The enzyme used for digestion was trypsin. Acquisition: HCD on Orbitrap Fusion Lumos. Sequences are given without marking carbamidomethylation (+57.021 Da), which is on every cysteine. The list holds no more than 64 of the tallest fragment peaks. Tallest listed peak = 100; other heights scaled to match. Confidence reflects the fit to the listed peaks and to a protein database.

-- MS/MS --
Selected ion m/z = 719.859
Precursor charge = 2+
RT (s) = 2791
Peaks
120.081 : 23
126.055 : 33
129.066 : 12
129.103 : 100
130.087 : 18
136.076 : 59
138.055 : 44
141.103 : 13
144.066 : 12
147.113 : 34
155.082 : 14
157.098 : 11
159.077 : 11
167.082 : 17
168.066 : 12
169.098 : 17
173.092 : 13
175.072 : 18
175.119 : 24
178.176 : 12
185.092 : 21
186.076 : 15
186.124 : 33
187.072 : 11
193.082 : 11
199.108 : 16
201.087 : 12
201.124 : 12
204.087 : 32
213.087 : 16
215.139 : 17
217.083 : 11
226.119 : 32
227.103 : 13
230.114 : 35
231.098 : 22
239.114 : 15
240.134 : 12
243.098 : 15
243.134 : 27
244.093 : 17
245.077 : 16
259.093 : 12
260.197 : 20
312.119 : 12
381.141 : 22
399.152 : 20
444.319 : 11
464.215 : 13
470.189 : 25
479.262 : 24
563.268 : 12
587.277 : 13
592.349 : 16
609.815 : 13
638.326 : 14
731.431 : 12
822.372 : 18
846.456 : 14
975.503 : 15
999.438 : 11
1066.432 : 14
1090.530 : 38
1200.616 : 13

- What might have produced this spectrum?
  YGKDEDSAEALLK, probability 99%

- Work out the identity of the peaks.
  * 129.10 = y1-H2O
* 130.09 = y1-NH3
* 136.08 = immonium Y
* 147.11 = y1
* 260.20 = y2
* 444.32 = y4
* 464.22 = b4
* 609.82 = y11²⁺
* 638.33 = y12²⁺
* 731.43 = y7
* 846.46 = y8
* 975.50 = y9
* 1066.43 = b10
* 1090.53 = y10
* 1200.62 = y11-H2O

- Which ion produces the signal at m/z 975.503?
  What appears at m/z 975.503 is y9, namely the last 9 residues (EDSAEALLK), charge 1+.

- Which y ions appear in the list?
  y1, y2, y4, y7, y8, y9, y10, y11 and y12.

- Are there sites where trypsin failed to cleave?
  The number of missed sites is 1: after K3.

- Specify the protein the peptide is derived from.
  Spectrin alpha chain, non-erythrocytic 1 (SPTAN1, P07751, Gallus gallus), residues 918 to 930; it is shared, with other genes numbering 3.